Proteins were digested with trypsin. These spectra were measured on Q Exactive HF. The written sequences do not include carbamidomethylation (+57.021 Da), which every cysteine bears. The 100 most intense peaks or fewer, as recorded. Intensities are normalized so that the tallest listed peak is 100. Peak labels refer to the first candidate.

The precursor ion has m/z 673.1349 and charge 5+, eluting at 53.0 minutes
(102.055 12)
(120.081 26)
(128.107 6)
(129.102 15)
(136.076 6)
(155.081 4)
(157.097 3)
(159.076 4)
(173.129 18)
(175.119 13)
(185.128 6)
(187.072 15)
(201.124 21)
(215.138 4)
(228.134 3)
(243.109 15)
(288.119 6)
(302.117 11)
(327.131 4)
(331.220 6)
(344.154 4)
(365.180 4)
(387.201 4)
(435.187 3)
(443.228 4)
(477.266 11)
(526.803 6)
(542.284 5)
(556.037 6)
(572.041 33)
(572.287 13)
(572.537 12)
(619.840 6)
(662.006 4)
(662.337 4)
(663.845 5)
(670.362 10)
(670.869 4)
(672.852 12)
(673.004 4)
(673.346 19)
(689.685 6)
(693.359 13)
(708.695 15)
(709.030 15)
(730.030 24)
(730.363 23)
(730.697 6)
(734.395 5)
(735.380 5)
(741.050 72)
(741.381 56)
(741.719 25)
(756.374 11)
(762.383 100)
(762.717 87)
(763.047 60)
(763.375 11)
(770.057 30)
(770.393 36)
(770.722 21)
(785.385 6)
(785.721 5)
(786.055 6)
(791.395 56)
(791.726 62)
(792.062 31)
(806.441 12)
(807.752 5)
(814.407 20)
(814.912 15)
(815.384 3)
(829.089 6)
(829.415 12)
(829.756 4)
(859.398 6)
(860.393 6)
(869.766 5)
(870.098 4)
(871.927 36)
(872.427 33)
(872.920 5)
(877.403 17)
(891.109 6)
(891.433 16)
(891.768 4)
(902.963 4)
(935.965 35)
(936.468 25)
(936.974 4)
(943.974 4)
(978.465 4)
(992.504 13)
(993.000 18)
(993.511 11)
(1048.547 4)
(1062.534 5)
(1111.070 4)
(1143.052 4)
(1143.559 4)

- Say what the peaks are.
  y1 175.119, y2 331.220, y8^2+ 477.266, y9^2+ 526.803, y10^2+ 619.840, y11^2+ 670.362, y13^2+ 734.395, y14^2+ 814.407, y15^2+ 871.927, y16^2+ 935.965, y17^2+ 992.504, y17^3+ 662.006, y19^3+ 730.030, y20^2+ 1143.052, y20^3+ 762.383, y21^3+ 791.395, y22^3+ 829.089, y24^3+ 891.109, b2 201.124, b5 443.228, b9 877.403, y20-CH4SO^2+ 1111.070, b6-H2O 572.287, b9-H2O 859.398, a2 173.129, internal-PG 155.081, internal-TG 159.076, internal-GE 187.072, internal-NGA 243.109, internal-TGE 288.119, internal-PGM(+15.99) 302.117, internal-TNGA 344.154, internal-TWV 387.201, internal-FTGE 435.187, imm(E) 102.055, imm(F) 120.081, y17^3+ 13C 662.337, y11^2+ 13C 670.869, y19^3+ 13C 730.363, y19^3+ 13C2 730.697, y20^3+ 13C 762.717, y20^3+ 13C2 763.047, y20^3+ 13C3 763.375, y21^3+ 13C 791.726, y21^3+ 13C2 792.062, y14^2+ 13C 814.912, y15^2+ 13C 872.427, y16^2+ 13C 936.468, y16^2+ 13C2 936.974, y17^2+ 13C 993.000, y17^2+ 13C2 993.511, y20^2+ 13C 1143.559

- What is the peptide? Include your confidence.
  - VTNGAFTGEISPGM(+15.99)IKDCGATWVVLGHSERR | 0.98

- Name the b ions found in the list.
  b2, b5 and b9.

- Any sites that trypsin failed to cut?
  Yes, 2; the enzyme did not cut after K16 and R30.

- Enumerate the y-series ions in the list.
  y1, y2, y8, y9, y10, y11, y13, y14, y15, y16, y17, y19, y20, y21, y22 and y24.

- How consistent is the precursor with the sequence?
  m/z calculated: 673.1341. Resulting error: +1.1 ppm.